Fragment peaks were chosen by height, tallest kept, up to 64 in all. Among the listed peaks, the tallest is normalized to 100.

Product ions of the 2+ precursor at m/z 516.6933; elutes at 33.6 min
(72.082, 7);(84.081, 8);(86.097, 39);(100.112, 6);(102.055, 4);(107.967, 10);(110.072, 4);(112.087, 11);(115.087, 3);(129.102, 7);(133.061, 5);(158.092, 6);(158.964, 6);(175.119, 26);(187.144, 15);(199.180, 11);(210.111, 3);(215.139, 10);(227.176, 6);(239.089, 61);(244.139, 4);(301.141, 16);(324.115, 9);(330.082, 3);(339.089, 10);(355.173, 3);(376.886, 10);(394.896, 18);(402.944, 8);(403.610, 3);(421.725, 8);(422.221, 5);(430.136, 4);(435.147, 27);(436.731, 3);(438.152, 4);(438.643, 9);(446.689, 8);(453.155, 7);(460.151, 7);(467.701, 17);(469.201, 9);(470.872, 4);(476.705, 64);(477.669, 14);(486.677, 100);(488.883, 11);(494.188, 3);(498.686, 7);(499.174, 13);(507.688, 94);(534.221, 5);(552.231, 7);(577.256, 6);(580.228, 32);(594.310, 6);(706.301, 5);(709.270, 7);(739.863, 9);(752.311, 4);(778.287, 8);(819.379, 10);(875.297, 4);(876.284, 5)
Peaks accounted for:
175.119 → y1
324.115 → y2
453.155 → y3
339.089 → y5++
403.610 → y6++
460.151 → y7++
227.176 → b2
580.228 → b5
709.270 → b6
158.092 → y1-NH3
435.147 → y3-H2O
330.082 → y5-H2O++
199.180 → a2
552.231 → a5
507.688 → p-H2O++
86.097 → imm. L/I
102.055 → imm. E
112.087 → imm. R-NH3
Putative peptide: LLEGEEC(+45.99)R with a calcium ion in place of two protons (+37.947 Da) (unlocalised) [low, 40%]; alternatively another sequence or form [low, 60%]

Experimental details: The origin of the sample is Homo sapiens. The sample was digested using trypsin. Recorded with HCD fragmentation (instrument: Q Exactive).